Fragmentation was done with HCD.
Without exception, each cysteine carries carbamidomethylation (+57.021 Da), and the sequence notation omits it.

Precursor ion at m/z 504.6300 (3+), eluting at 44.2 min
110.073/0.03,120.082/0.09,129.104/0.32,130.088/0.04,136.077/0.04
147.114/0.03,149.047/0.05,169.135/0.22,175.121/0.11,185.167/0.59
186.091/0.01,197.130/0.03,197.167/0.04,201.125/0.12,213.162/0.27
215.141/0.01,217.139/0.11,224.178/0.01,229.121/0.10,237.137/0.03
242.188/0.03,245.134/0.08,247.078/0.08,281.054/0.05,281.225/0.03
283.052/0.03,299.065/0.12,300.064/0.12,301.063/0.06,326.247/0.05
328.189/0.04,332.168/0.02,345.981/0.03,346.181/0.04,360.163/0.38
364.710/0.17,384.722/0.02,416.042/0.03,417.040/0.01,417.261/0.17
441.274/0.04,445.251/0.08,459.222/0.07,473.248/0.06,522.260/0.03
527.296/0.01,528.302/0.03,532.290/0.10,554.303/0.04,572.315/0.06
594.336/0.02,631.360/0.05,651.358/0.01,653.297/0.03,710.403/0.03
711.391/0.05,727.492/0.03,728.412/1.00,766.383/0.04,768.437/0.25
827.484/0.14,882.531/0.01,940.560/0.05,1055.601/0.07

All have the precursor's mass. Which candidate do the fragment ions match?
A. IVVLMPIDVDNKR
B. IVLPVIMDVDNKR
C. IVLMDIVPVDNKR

C, peptide IVLMDIVPVDNKR. For the b and y ions, the match counts are 5 for A, 6 for B and 13 for C.

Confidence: high
What each peak is: 728.412 y6 | 185.167 a2 | 360.163 int LMD | 213.162 b2 | 169.135 int VP-CO | 364.710 y6++ | 417.261 y3 | 827.484 y7 | 201.125 int DI-CO | 217.139 int LM-CO | 175.121 y1 | 229.121 int DI | 532.290 y4 | 247.078 int MD | 245.134 int LM | 1055.601 y9 | 473.248 int LMDI | 572.315 b5 | 631.360 y5 | 940.560 y8 | 326.247 b3 | 711.391 y6-NH3 | 328.189 int DIV | 554.303 b5-H2O | 528.302 y9++ | 197.130 int VP | 710.403 y6-H2O